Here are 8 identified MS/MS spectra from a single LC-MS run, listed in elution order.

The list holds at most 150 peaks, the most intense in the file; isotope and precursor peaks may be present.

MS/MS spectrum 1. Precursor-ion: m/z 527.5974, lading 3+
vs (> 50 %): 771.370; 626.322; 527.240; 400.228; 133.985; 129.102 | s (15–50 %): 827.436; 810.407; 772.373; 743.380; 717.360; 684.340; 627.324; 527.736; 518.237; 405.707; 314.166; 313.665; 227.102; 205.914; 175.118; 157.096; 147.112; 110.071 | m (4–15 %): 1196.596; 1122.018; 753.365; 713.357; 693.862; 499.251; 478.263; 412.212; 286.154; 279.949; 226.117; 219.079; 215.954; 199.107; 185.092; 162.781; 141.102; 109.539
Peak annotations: y1 = 175.118, y4 = 400.228, y6 = 626.322, y6^2+ = 313.665, y7 = 713.357, y8 = 810.407, y8^2+ = 405.707, b7 = 684.340, b8 = 771.370, b8-18 = 753.365, a8 = 743.380, int. SP-28 = 157.096, int. SP = 185.092, int. PE-28 = 199.107, int. PAG = 226.117, int. PE = 227.102, y6^2+ isotope = 314.166, y6 isotope = 627.324, b8 isotope = 772.373
Candidate: RVENAGGSPSPEPAGR [good, 90%]
Molecular formula: C64H105N23O24; Protein's organism: Homo sapiens; Neutral mass: 1579.770 Da; Stretches of unproven order: R1-G7, P11-E12, P13-G15

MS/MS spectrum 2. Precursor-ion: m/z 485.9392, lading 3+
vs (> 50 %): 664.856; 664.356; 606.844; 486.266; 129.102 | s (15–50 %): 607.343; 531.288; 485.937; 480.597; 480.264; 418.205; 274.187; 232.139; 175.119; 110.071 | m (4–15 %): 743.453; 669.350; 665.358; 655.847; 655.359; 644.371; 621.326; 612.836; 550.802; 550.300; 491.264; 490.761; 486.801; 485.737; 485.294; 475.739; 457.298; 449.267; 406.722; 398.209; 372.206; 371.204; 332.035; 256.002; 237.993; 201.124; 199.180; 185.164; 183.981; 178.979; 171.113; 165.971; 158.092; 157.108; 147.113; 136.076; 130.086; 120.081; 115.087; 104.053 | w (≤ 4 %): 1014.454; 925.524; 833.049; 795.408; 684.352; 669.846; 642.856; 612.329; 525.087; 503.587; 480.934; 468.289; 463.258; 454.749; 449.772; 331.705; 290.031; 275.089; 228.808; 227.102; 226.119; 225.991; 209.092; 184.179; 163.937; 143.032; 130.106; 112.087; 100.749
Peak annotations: y1 = 175.119, y2 = 232.139, y4 = 418.205, y5 = 531.288, y6 = 644.371, y10^2+ = 550.300, y11^2+ = 606.844, y12^2+ = 664.356, b7^2+ = 406.722, b8 = 925.524, b8^2+ = 463.258, b11^2+ = 612.836, y1-18 = 157.108, y1-17 = 158.092, y12-18^2+ = 655.359, y12-17^2+ = 655.847, b2-18 = 226.119, b2-17 = 227.102, b7-17 = 795.408, b7-17^2+ = 398.209, b8-17^2+ = 454.749, precursor-17^3+ = 480.264, precursor^3+ = 485.937, int. IG = 171.113, imm R-17 = 112.087, precursor-17^3+ isotope = 480.597, precursor-17^3+ 2nd isotope = 480.934, y10^2+ isotope = 550.802, y11^2+ isotope = 607.343, y12^2+ isotope = 664.856, y12^2+ 2nd isotope = 665.358
Candidate: KDLNRGQIIGEGR [firm, 99%]
Molecular formula: C60H106N22O20; Neutral mass: 1454.796 Da; Stretches of unproven order: N4-Q7, G10-E11

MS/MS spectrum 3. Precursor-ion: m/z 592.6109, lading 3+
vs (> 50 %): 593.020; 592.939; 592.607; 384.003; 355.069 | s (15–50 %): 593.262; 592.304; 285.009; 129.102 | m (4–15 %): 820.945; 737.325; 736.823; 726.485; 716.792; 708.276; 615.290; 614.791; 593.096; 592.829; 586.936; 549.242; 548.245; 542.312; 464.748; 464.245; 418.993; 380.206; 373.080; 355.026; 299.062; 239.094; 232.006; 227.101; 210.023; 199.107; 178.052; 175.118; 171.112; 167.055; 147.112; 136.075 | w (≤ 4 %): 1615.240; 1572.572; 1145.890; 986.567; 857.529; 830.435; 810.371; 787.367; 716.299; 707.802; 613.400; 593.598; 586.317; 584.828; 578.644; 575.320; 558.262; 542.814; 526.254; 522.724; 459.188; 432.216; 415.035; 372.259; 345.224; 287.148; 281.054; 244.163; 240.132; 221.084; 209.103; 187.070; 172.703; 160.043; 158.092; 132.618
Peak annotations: y1 = 175.118, y3 = 345.224, y6^2+ = 380.206, y10^2+ = 614.791, y12^2+ = 736.823, b4 = 548.245, b5 = 708.276, b11^2+ = 716.299, y1-17 = 158.092, b2-17 = 287.148, precursor-17^3+ = 586.936, precursor^3+ = 592.607, precursor^3+ isotope = 592.939, y10^2+ isotope = 615.290, y12^2+ isotope = 737.325
Candidate: FREDC[+57.0215]PPDREELGR [good, 90%]
Molecular formula: C73H114N24O26S; Protein's organism: Homo sapiens; Neutral mass: 1774.811 Da; Stretches of unproven order: F1-R2, E3-D4, P6-D8, R9-E11, L12-G13

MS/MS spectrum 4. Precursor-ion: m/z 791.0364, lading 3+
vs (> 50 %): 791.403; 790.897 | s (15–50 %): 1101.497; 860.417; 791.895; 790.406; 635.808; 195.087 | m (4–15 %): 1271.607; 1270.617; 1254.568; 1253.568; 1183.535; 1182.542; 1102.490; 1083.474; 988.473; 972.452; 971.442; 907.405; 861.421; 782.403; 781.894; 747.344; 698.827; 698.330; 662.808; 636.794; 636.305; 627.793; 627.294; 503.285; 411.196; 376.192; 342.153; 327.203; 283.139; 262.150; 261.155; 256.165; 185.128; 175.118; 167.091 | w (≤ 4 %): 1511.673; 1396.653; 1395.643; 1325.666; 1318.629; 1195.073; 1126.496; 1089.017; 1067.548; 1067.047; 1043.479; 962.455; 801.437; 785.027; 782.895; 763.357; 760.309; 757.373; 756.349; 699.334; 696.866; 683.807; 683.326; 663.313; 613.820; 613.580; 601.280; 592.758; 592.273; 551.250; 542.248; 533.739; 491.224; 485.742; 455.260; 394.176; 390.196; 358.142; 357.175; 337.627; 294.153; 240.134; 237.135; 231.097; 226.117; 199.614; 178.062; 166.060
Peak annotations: y2 = 261.155, y3 = 390.196, y4 = 503.285, y6 = 763.357, y7 = 860.417, y8 = 988.473, y11 = 1270.617, y11^2+ = 635.808, y19^2+ = 1089.017, b2 = 195.087, b3 = 342.153, b10 = 1101.497, b10^2+ = 551.250, b14 = 1511.673, b14^2+ = 756.349, y8-17 = 971.442, y8-18^2+ = 485.742, y11-17 = 1253.568, y11-17^2+ = 627.294, b10-18 = 1083.474, b10-18^2+ = 542.248, b13-18^2+ = 683.326, b13-17^2+ = 683.807, b14-18^2+ = 747.344, a2 = 167.091, precursor-18^3+ = 785.027, int. QP = 226.117, int. TE = 231.097, int. PGQ = 283.139, int. LEN = 357.175, int. PME = 358.142, int. PGQQ = 411.196, y11-17^2+ isotope = 627.793, y11^2+ isotope = 636.305, y7 isotope = 861.421, y8-17 isotope = 972.452, y11-17 isotope = 1254.568
Candidate: GHFQGKTESEPGQQPMELENK [good, 90%]
Molecular formula: C100H155N29O36S; Protein's organism: Homo sapiens; Neutral mass: 2370.087 Da; Stretches of unproven order: G1-H2, Q4-E10, P11-Q13, M16-E17, N20-K21

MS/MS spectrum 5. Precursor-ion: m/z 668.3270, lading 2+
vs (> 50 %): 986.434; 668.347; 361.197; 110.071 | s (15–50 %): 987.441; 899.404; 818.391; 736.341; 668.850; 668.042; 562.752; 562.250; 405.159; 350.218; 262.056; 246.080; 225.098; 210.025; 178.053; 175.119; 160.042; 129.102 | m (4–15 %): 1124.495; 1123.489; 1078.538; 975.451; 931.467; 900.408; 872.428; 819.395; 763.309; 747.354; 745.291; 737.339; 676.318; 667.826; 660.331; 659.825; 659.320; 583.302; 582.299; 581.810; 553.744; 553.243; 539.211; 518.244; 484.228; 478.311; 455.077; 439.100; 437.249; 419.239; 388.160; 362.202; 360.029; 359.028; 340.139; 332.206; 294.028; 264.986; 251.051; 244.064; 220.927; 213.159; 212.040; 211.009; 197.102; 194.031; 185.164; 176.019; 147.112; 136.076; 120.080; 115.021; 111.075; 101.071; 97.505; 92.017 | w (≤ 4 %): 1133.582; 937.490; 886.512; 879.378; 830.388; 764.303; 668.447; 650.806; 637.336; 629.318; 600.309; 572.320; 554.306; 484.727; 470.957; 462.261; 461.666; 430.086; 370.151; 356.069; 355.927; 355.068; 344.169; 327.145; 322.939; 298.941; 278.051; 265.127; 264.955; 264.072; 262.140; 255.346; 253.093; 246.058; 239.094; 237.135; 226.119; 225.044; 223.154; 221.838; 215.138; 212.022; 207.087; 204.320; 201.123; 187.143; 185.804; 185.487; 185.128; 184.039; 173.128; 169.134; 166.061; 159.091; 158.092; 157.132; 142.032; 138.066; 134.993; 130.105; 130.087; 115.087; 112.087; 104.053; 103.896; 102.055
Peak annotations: y1 = 175.119, y2 = 361.197, y5 = 736.341, y6 = 899.404, y7 = 986.434, y8 = 1123.489, y8^2+ = 562.250, b2 = 213.159, b3 = 350.218, b4 = 437.249, b5 = 600.309, b8 = 975.451, y1-17 = 158.092, y2-17 = 344.169, y8-18^2+ = 553.243, b3-18 = 332.206, b4-18 = 419.239, b5-18 = 582.299, a2 = 185.164, a5 = 572.320, precursor-18^2+ = 659.320, int. HS-28 = 197.102, int. HS-18 = 207.087, int. HS = 225.098, int. VH = 237.135, int. HSY-18 = 370.151, int. HSY = 388.160, int. YPYD = 539.211, imm H = 110.071, imm R-17 = 112.087, imm Y = 136.076, imm W = 159.091, imm H isotope = 111.075, y2 isotope = 362.202, y8-18^2+ isotope = 553.744, y8^2+ isotope = 562.752, b5-18 isotope = 583.302, precursor-18^2+ isotope = 659.825, precursor-18^2+ 2nd isotope = 660.331, y5 isotope = 737.339, y6 isotope = 900.408, y7 isotope = 987.441, y8 isotope = 1124.495
Candidate: LVHSYPYDWR [firm, 99%]
Molecular formula: C64H86N16O16; Protein's organism: Homo sapiens; Neutral mass: 1334.639 Da; Stretches of unproven order: L1-V2, P6-D8

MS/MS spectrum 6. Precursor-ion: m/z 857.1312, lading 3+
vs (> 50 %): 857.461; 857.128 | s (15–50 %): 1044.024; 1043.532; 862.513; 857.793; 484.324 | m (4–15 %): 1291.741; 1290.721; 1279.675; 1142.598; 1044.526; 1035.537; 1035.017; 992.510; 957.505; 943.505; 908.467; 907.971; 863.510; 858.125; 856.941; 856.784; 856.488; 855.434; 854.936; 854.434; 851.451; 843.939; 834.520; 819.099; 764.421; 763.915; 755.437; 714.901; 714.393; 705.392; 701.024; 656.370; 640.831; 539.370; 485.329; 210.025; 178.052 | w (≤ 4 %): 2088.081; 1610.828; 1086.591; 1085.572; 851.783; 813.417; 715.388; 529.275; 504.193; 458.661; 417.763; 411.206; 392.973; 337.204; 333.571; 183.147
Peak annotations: y4 = 484.324, y6 = 656.370, y7 = 755.437, y9 = 1043.532, y10 = 1142.598, y14 = 1610.828, y15^2+ = 854.434, b5 = 539.370, b8 = 862.513, b12 = 1290.721, b13^2+ = 714.393, b15^2+ = 843.939, b16^2+ = 907.971, b17^2+ = 957.505, b13-18^2+ = 705.392, b19-17^2+ = 1035.017, a8 = 834.520, precursor-17^3+ = 851.451, precursor^3+ = 857.128, y4 isotope = 485.329, precursor-17^3+ isotope = 851.783, y15^2+ isotope = 854.936, y15^2+ 2nd isotope = 855.434, precursor^3+ isotope = 857.461, precursor^3+ 2nd isotope = 857.793, precursor^3+ 3rd isotope = 858.125, b8 isotope = 863.510, b16^2+ isotope = 908.467
Candidate: RLVLGPPEPPFSHVC[+57.0215]QVGDPVLR [good, 90%]
Molecular formula: C116H185N33O31S; Protein's organism: Homo sapiens; Neutral mass: 2568.372 Da; Stretches of unproven order: R1-G5, P6-E8, P10-S12, G18-D19, P20-R23

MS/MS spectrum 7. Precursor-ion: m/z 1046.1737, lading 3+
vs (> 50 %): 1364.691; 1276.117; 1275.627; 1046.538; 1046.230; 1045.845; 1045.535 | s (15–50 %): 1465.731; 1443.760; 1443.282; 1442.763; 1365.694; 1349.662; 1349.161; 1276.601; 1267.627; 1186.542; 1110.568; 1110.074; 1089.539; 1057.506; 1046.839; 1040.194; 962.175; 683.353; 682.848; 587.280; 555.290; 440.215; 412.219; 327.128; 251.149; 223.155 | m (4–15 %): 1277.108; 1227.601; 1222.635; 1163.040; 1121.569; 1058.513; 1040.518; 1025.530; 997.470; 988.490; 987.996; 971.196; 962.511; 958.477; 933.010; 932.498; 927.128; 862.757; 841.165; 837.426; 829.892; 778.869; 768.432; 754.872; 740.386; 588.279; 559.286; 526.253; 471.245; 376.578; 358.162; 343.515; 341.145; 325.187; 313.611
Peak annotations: y5 = 555.290, y9 = 1057.506, y11 = 1267.627, y12 = 1364.691, y12^2+ = 682.848, y13 = 1465.731, y22^2+ = 1275.627, y23^2+ = 1349.161, b3 = 327.128, b4 = 440.215, b5 = 587.280, b13^2+ = 754.872, b21^2+ = 1227.601, a4 = 412.219, a5 = 559.286, precursor-18^3+ = 1040.194, int. PNL = 325.187, b5 isotope = 588.279, y12^2+ isotope = 683.353, y9 isotope = 1058.513, y22^2+ isotope = 1276.117, y23^2+ isotope = 1349.662, y12 isotope = 1365.694
Candidate: DPNLFPFEKEGPHYTPPIPNYQPPEGR [good, 90%]
Molecular formula: C146H206N36O42; Protein's organism: Homo sapiens; Neutral mass: 3135.499 Da; Stretches of unproven order: D1-N3, P6-H13, P17-I18, P19-Y21, P23-R27

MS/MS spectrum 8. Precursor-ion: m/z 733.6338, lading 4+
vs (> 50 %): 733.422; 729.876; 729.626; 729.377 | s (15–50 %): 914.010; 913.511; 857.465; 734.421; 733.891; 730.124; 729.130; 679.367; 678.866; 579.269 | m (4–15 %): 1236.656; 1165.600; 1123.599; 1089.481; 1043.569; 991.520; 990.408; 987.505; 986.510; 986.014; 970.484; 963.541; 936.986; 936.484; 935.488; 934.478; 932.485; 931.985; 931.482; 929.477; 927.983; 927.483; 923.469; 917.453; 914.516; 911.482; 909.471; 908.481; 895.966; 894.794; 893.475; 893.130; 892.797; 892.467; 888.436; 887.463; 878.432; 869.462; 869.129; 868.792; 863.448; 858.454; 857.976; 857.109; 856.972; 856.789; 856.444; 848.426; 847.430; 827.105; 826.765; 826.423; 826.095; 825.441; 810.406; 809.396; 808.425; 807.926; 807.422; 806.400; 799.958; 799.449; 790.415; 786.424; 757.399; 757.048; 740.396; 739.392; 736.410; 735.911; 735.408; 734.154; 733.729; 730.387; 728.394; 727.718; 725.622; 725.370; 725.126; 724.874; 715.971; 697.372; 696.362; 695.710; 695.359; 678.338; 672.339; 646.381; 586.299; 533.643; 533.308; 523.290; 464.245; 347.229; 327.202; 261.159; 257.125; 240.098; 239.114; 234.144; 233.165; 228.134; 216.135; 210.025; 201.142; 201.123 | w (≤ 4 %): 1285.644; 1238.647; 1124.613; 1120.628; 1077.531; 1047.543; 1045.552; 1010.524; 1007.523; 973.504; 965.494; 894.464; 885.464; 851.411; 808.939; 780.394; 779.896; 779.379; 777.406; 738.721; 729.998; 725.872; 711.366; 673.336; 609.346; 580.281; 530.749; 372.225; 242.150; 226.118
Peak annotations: y2 = 234.144, y3 = 347.229, y6 = 646.381, y8 = 858.454, y12^2+ = 678.866, y13^2+ = 735.408, y14^2+ = 799.449, y14^3+ = 533.308, y15^2+ = 856.972, y16^2+ = 913.511, y16^3+ = 609.346, y18^3+ = 695.710, y19^3+ = 738.721, y21^2+ = 1238.647, y21^3+ = 826.095, y22^3+ = 868.792, y23^3+ = 892.467, b2 = 257.125, y2-18 = 216.135, b2-18 = 239.114, b2-17 = 240.098, b5-17 = 586.299, b8-17 = 990.408, b9-17 = 1089.481, b13-18^2+ = 779.379, b13-17^2+ = 779.896, b18-17^2+ = 1077.531, precursor-18^4+ = 729.130, precursor-17^4+ = 729.377, y14^3+ isotope = 533.643, y12^2+ isotope = 679.367, precursor-17^4+ isotope = 729.626, precursor-17^4+ 2nd isotope = 729.876, precursor-17^4+ 3rd isotope = 730.124, y13^2+ isotope = 735.911, y13^2+ 2nd isotope = 736.410, b13-17^2+ isotope = 780.394, y14^2+ isotope = 799.958, y21^3+ isotope = 826.423, y21^3+ 2nd isotope = 826.765, y21^3+ 3rd isotope = 827.105, y22^3+ isotope = 869.129, y22^3+ 2nd isotope = 869.462, y23^3+ isotope = 892.797, y23^3+ 2nd isotope = 893.130, y16^2+ isotope = 914.010, y16^2+ 2nd isotope = 914.516
Candidate: QQAKFDEC[+57.0215]VLDKLGWVRPDLGELSK [firm, 99%]
Molecular formula: C130H207N35O40S; Protein's organism: Homo sapiens; Neutral mass: 2930.506 Da; Stretches of unproven order: F5-D6, C8-V9, G14-R17, P18-D19, L20-E22, S24-K25

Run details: Organisms in this study: Homo sapiens and Mus musculus. Proteins were digested with trypsin. Instrument used: Q Exactive.